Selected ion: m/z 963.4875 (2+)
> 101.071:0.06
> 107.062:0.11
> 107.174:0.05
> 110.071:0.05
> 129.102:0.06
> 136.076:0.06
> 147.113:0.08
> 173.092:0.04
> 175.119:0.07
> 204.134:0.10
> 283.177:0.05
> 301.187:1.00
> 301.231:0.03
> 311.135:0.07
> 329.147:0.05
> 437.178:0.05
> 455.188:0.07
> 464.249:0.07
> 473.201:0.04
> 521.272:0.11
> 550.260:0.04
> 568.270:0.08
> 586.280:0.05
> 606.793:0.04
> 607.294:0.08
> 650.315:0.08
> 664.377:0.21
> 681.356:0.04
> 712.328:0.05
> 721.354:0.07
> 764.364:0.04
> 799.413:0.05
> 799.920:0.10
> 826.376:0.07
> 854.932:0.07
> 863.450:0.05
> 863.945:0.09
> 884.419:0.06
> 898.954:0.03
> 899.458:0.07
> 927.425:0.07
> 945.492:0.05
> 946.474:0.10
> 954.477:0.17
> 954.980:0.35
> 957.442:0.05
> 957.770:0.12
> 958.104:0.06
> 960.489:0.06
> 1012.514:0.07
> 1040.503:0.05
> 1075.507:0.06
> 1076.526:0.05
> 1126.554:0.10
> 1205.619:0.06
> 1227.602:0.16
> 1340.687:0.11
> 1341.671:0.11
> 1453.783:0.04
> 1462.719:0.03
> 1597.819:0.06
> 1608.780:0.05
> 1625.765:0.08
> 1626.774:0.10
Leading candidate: EAQGSLLTNKYAEGYPGK (prob. 0.99)
Mods: none
Mass error: +3.8 ppm
Matched intensity: 68%
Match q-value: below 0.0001
From protein: Serine hydroxymethyltransferase (glyA, B2UM06)
Species: Akkermansia muciniphila
Residues whose order the peaks leave open: G4-S5
Marked peaks:
> 101.071:0.06 <Imm-Q>
> 107.062:0.11 <unassigned>
> 107.174:0.05 <unassigned>
> 110.071:0.05 <unassigned>
> 129.102:0.06 <y1-H2O>
> 136.076:0.06 <Imm-Y>
> 147.113:0.08 <y1>
> 173.092:0.04 <a2>
> 175.119:0.07 <unassigned>
> 204.134:0.10 <y2>
> 283.177:0.05 <y3-H2O>
> 301.187:1.00 <y3>
> 301.231:0.03 <unassigned>
> 311.135:0.07 <b3-H2O>
> 329.147:0.05 <b3>
> 437.178:0.05 <unassigned>
> 455.188:0.07 <b5-H2O>
> 464.249:0.07 <y4>
> 473.201:0.04 <b5>
> 521.272:0.11 <y5>
> 550.260:0.04 <unassigned>
> 568.270:0.08 <b6-H2O>
> 586.280:0.05 <b6>
> 606.793:0.04 <unassigned>
> 607.294:0.08 <unassigned>
> 650.315:0.08 <y6>
> 664.377:0.21 <unassigned>
> 681.356:0.04 <b7-H2O>
> 712.328:0.05 <unassigned>
> 721.354:0.07 <y7>
> 764.364:0.04 <unassigned>
> 799.413:0.05 <y15(2+)>
> 799.920:0.10 <unassigned>
> 826.376:0.07 <unassigned>
> 854.932:0.07 <y16-NH3(2+)>
> 863.450:0.05 <y16(2+)>
> 863.945:0.09 <y16(2+)+i>
> 884.419:0.06 <y8>
> 898.954:0.03 <y17(2+)>
> 899.458:0.07 <y17(2+)+i>
> 927.425:0.07 <unassigned>
> 945.492:0.05 <unassigned>
> 946.474:0.10 <unassigned>
> 954.477:0.17 <precursor-H2O(2+)>
> 954.980:0.35 <precursor-NH3(2+)>
> 957.442:0.05 <unassigned>
> 957.770:0.12 <unassigned>
> 958.104:0.06 <unassigned>
> 960.489:0.06 <unassigned>
> 1012.514:0.07 <y9>
> 1040.503:0.05 <unassigned>
> 1075.507:0.06 <unassigned>
> 1076.526:0.05 <unassigned>
> 1126.554:0.10 <y10>
> 1205.619:0.06 <b11>
> 1227.602:0.16 <y11>
> 1340.687:0.11 <y12>
> 1341.671:0.11 <unassigned>
> 1453.783:0.04 <y13>
> 1462.719:0.03 <b14>
> 1597.819:0.06 <y15>
> 1608.780:0.05 <unassigned>
> 1625.765:0.08 <b15>
> 1626.774:0.10 <b15+i>

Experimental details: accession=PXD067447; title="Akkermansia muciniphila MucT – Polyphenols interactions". The sample was sourced from Akkermansia muciniphila ATCC BAA-835. Sample conditions: strain: MucT (ATCC BAA-835); material: cells; medium: basal medium; treatment: vehicle control; time: 12 h. Digestion of the proteins employed trypsin. Which instrument and fragmentation? Orbitrap Exploris 480 and HCD.